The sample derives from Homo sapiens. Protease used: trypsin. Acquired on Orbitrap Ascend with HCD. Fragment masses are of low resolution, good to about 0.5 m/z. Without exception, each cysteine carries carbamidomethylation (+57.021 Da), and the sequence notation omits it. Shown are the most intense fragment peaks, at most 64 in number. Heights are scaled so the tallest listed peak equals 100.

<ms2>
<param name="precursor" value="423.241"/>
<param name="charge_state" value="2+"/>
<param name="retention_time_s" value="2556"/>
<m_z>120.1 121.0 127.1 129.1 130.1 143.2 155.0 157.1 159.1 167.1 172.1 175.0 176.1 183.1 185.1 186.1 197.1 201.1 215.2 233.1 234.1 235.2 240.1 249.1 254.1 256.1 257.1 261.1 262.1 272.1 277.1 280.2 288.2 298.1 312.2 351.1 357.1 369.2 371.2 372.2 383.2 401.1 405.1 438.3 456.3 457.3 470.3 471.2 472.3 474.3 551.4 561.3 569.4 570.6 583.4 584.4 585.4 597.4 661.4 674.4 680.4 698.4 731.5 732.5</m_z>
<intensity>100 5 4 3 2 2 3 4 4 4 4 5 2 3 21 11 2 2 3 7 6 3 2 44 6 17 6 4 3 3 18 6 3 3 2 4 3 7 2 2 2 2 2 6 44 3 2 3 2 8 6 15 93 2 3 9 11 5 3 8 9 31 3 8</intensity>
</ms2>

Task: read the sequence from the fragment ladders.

The precursor at m/z 423.241, charge 2+, has a neutral mass of 844.467 Da.

y ions: C-terminus first, starting mass water plus a proton (19.018):
y? 185.1: +166.1 = a gap that this step does not resolve
y? 298.1: +113.0 = L/I
y? 369.2: +71.1 = A
y? 456.3: +87.1 = S
y? 569.4: +113.1 = L/I
y? 698.4: +129.0 = E
From the last y ion to the whole peptide (MH+): 147.1 = F

b ladder (N-terminus first), start = proton (1.007):
b2 277.1: +276.1 = a gap that may be E + F, or E + M(+15.99), or L/I + Y (this step gives no order)
b? 661.4: +384.3 = a gap that this step does not resolve
Interval from the last b ion to the full peptide (MH+ less H2O): 166.1 = a gap that this step does not resolve

Together the steps give FELSAL[166.1], with each open stretch written as its mass. L is written for L/I.

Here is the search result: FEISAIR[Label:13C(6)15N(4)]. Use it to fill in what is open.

166.1 Da is R[Label:13C(6)15N(4)], whose residues add up to 166.109.
Calculated mass 844.468 Da; observed 844.467 Da.

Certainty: high, 99%
Interpreted peaks: {"167.1": "y1-H2O", "185.1": "y1", "249.1": "a2", "277.1": "b2", "280.2": "y2-H2O", "298.1": "y2", "369.2": "y3", "372.2": "b3-H2O", "438.3": "y4-H2O", "456.3": "y4", "457.3": "y4 iso1", "551.4": "y5-H2O", "569.4": "y5", "661.4": "b6", "680.4": "y6-H2O", "698.4": "y6"}